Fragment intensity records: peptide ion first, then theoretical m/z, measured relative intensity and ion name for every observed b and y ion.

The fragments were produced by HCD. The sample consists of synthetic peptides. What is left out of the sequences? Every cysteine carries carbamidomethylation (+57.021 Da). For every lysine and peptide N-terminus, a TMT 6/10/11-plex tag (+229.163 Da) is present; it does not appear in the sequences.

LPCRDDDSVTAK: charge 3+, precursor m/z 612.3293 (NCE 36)
274.684(1) y3^2
343.254(31) b1
376.276(21) y1
378.723(6) b4^2
436.237(12) b5^2
447.313(21) y2
493.750(46) b6^2
548.361(39) y3
551.263(100) b7^2
594.779(9) b8^2
600.338(7) b3
618.325(2) y9^2
644.314(4) b9^2
647.429(9) y4
694.838(5) b10^2
730.356(4) b11^2
734.461(45) y5
746.867(57) y11^2
849.488(18) y6
964.515(4) y7
986.493(1) b6
1079.542(3) y8
1101.520(5) b7
1287.620(1) b9

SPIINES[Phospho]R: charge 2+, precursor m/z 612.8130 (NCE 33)
175.119(46) y1
317.202(100) b1
342.117(3) y2
527.339(46) b3
640.423(48) b4
754.466(28) b5
883.509(11) b6

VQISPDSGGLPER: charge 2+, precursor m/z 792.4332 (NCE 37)
175.119(36) y1
304.162(2) y2
329.239(53) b1
401.214(18) y3
457.297(70) b2
514.298(4) y4
570.381(29) b3
571.320(2) y5
628.341(7) y6
657.413(34) b4
715.373(100) y7
830.400(5) y8
869.493(25) b6
927.453(24) y9
956.525(3) b7
1013.547(4) b8
1014.485(30) y10
1070.568(23) b9
1127.569(17) y11
1183.652(11) b10
1255.628(23) y12
1409.747(6) b12

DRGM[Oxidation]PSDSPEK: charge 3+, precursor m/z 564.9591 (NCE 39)
251.153(10) b2^2
279.664(8) b3^2
301.689(52) y3^2
345.197(15) b1
353.181(10) b4^2
376.276(40) y1
494.761(5) y7^2
501.298(2) b2
502.737(80) b7^2
505.318(30) y2
546.253(15) b8^2
602.371(85) y3
659.301(2) b10^2
689.403(100) y4
804.430(12) y5
891.462(2) y6
988.515(8) y7

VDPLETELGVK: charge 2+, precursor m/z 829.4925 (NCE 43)
329.239(24) b1
376.276(31) y1
444.266(100) b2
475.344(8) y2
532.366(20) y3
541.318(4) b3
645.450(13) y4
654.402(7) b4
774.492(5) y5
783.445(10) b5
875.540(8) y6
1004.583(3) y7
1013.535(8) b7
1117.667(2) y8
1126.619(2) b8
1183.641(4) b9
1214.719(10) y9
1329.746(1) y10

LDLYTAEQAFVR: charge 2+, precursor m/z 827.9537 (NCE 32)
175.119(40) y1
274.187(6) y2
343.254(40) b1
421.256(4) y3
458.281(100) b2
492.293(5) y4
571.365(30) b3
620.352(30) y5
734.429(29) b4
749.394(7) y6
820.431(18) y7
835.476(18) b5
906.513(20) b6
921.479(24) y8
1035.556(30) b7
1084.542(30) y9
1163.615(12) b8
1197.626(54) y10
1234.652(17) b9
1312.653(37) y11
1381.720(10) b10
1480.788(10) b11

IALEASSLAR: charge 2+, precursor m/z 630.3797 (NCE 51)
175.119(100) y1
246.156(13) y2
343.254(70) b1
359.240(5) y3
367.196(2) y7^2
414.291(90) b2
446.272(8) y4
527.375(60) b3
533.304(5) y5
604.341(15) y6
656.418(81) b4
727.455(24) b5
733.384(4) y7
814.487(11) b6
846.468(2) y8
917.505(4) y9

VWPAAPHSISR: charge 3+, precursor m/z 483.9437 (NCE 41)
175.119(16) y1
262.151(5) y2
300.167(14) y5^2
329.239(52) b1
348.693(4) y6^2
375.235(7) y3
462.267(52) y4
515.318(100) b2
599.326(30) y5
612.371(8) b3
683.408(38) b4
696.379(31) y6
754.445(13) b5
767.416(7) y7
838.453(5) y8
935.506(5) y9

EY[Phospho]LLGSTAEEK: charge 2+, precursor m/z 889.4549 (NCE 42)
359.213(100) b1
376.276(66) y1
505.318(35) y2
602.242(62) b2
634.361(16) y3
705.398(15) y4
715.327(37) b3
806.446(11) y5
828.411(20) b4
885.432(11) b5
893.478(8) y6
950.499(20) y7
972.464(2) b6
1063.583(10) y8
1073.512(2) b7
1144.549(1) b8
1176.667(3) y9
1273.591(3) b9
1402.634(1) b10
1419.697(1) y10

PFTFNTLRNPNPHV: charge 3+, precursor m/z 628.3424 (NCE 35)
118.086(2) y1
255.145(13) y2
352.198(15) y3
474.291(6) b2
563.294(1) y5
575.339(19) b3
603.845(11) b8^2
660.867(43) b9^2
709.393(6) b10^2
722.407(8) b4
766.415(100) b11^2
814.941(2) b12^2
833.438(2) y7
836.450(4) b5
883.470(1) b13^2
937.498(3) b6